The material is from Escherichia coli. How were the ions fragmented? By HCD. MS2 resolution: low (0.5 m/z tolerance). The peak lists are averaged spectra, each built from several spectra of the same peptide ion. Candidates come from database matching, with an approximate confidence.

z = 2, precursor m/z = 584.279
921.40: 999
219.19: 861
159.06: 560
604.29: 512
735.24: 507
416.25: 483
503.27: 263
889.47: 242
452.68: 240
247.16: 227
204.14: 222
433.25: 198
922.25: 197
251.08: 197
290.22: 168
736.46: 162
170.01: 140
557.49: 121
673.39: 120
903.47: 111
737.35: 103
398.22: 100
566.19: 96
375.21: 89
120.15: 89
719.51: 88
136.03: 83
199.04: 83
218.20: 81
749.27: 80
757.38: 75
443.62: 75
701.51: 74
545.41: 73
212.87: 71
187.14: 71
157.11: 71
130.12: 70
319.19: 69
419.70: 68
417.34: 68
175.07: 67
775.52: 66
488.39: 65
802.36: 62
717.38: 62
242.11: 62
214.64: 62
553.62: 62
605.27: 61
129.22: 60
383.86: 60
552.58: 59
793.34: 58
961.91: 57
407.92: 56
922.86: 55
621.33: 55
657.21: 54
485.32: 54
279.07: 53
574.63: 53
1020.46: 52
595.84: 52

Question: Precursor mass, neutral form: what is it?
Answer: The m/z less the proton mass (1.00728), all multiplied by 2, is 1166.543 Da.

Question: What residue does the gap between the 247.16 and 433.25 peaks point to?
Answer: The two peaks differ by 186.09; this matches tryptophan (W), residue mass 186.08.

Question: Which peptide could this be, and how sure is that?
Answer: FVWMTSPDGK - 99%

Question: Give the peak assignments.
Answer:
921.40: y8
219.19: a2
159.06: imm W
604.29: y6
735.24: y7
416.25: y4
503.27: y5
247.16: b2
204.14: y2
433.25: b3
922.25: y8 isotope
903.47: y8-18
398.22: y4-18
187.14: y2-17
130.12: y1-17
319.19: y3
417.34: y4 isotope
717.38: y7-18
605.27: y6 isotope
485.32: y5-18
1020.46: y9

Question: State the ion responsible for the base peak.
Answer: m/z 921.40: y8, the last 8 residues (WMTSPDGK), charge 1+.